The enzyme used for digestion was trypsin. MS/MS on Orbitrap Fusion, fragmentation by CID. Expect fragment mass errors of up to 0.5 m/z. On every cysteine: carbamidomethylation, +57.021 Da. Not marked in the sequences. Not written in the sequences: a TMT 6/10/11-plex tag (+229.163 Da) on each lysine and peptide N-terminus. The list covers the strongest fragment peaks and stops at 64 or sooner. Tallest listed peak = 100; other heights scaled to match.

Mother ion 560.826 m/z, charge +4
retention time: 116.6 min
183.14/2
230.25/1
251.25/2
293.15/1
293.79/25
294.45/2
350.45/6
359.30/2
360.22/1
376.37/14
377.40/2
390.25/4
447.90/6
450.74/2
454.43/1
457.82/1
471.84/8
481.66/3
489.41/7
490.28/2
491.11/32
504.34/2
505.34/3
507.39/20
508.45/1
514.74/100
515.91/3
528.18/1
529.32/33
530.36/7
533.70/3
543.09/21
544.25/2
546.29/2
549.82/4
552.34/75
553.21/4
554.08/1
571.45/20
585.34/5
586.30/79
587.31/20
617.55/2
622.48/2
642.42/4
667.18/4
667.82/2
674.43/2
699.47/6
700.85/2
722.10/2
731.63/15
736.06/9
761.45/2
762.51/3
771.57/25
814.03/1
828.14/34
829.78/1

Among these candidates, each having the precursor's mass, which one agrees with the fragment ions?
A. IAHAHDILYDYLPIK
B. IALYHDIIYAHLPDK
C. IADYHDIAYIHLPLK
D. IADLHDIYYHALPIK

Candidate D. Matching the b and y ions to the spectrum gives 11 for A, 7 for B, 14 for C and 24 for D.

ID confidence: 99%
Fragment assignments: 293.79 = y3++; 350.45 = y4++; 376.37 = y1+; 377.40 = y1+ 13C; 390.25 = b5++; 447.90 = b6++; 489.41 = y2+; 490.28 = y2+ 13C; 491.11 = b10+++; 504.34 = b7++; 514.74 = b11+++; 529.32 = b3+; 530.36 = b3+ 13C; 552.34 = b12+++; 571.45 = y12+++; 586.30 = y3+ or b8++; 617.55 = y8++; 642.42 = b4+; 699.47 = y4+; 731.63 = y10++; 736.06 = b10++; 761.45 = b5-H2O+; 771.57 = b11++; 828.14 = b12++